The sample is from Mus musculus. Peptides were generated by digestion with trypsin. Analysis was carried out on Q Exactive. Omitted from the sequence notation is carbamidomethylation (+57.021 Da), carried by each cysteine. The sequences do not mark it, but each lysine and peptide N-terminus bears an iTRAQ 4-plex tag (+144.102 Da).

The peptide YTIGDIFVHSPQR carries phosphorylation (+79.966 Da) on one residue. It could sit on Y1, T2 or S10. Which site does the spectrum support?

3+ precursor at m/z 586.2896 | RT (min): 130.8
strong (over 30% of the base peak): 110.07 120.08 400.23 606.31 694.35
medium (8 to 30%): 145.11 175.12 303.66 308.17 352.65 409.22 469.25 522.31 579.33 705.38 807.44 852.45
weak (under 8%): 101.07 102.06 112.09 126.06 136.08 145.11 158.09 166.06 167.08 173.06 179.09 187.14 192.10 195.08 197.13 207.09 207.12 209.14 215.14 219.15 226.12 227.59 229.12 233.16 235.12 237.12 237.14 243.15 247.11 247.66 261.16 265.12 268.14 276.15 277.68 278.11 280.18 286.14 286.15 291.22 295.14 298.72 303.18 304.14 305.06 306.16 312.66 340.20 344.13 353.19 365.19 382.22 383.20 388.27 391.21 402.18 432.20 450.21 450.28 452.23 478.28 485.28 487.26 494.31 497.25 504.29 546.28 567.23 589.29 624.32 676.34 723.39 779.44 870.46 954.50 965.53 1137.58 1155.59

The modification is placed on S10, which gives YTIGDIFVHS[Phospho]PQR. b2 at 409.22, b5 at 694.35 and b6 at 807.44 can be explained by S10 but not by T2. b2 at 409.22, b5 at 694.35 and b6 at 807.44 can be matched with the modification on S10, but not with it on Y1.

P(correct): 99%
Peak identities:
- b5, 694.35
- imm. F, 120.08
- y5-H3PO4, 606.31
- imm. H, 110.07
- y3, 400.23
- y1, 175.12
- y4-H3PO4, 469.25
- y5-H3PO4²⁺, 303.66
- b2, 409.22
- y6-H3PO4, 705.38
- b6, 807.44
- b1, 308.17
- intact tag, 145.11
- y7-H3PO4, 852.45
- b3, 522.31
- b4, 579.33
- y5²⁺, 352.65
- internal TI-CO, 187.14
- internal VH, 237.14
- internal PQ, 226.12
- a3, 494.31
- y3-NH3, 383.20
- imm. R-NH3, 112.09
- imm. Y, 136.08
- b2-H2O, 391.21
- y3-H2O, 382.22
- internal IGD, 286.14
- a1, 280.18
- a6, 779.44
- internal TI, 215.14
- internal HS[Phospho], 305.06
- b7, 954.50
- y2, 303.18
- y6²⁺, 402.18
- internal IF-CO, 233.16
- y1-NH3, 158.09
- b3-H2O, 504.29
- y8-H3PO4, 965.53
- y6-H3PO4²⁺, 353.19
- internal IF, 261.16
- internal GD, 173.06
- y4, 567.23
- b5-H2O, 676.34
- y5-NH3²⁺, 344.13
- imm. Q, 101.07
- y10-H3PO4, 1137.58
- internal VH-CO, 209.14
- y2-NH3, 286.15
- internal DI, 229.12
- internal TI-H2O, 197.13